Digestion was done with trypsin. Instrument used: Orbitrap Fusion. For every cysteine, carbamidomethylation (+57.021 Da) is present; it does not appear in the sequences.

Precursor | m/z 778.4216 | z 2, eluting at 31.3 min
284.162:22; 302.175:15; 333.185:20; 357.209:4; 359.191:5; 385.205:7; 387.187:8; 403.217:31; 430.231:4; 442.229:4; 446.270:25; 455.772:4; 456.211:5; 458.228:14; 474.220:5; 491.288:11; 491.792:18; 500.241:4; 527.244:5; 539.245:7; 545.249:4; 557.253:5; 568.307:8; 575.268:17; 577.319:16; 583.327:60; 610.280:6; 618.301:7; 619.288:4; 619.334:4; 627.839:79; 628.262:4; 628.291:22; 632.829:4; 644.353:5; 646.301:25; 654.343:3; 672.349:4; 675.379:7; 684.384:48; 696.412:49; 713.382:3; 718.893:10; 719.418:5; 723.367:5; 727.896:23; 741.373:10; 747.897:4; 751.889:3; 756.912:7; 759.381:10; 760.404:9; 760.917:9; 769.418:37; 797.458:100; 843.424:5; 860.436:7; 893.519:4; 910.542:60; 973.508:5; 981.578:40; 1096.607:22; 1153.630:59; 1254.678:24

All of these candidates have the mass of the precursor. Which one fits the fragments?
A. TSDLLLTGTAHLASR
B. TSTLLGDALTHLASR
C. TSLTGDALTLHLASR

Answer: C
b and y ions that find a matching peak: 6 for A, 11 for B and 22 for C.

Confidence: 0.99
Annotation: 797.458 = y7+, 627.839 = y12++, 583.327 = y5+, 910.542 = y8+, 1153.630 = y11+, 696.412 = y6+, 684.384 = y13++, 981.578 = y9+, 769.418 = prec-H2O++, 403.217 = b4+, 446.270 = y4+, 646.301 = b7+, 1254.678 = y12+, 727.896 = y14++, 1096.607 = y10+, 284.162 = b3-H2O+, 628.291 = b7-H2O+, 333.185 = y3+, 575.268 = b6+, 577.319 = y11++, 491.288 = y9++, 759.381 = b8+, 741.373 = b8-H2O+, 718.893 = y14-H2O++, 387.187 = internal-LTGD, 568.307 = y11-H2O++, 860.436 = b9+, 675.379 = y13-H2O++, 385.205 = b4-H2O+, 359.191 = internal-SLTG, 557.253 = b6-H2O+, 973.508 = b10+, 442.229 = b5-H2O+, 455.772 = y8++, 893.519 = y8-NH3+, 619.334 = y12-NH3++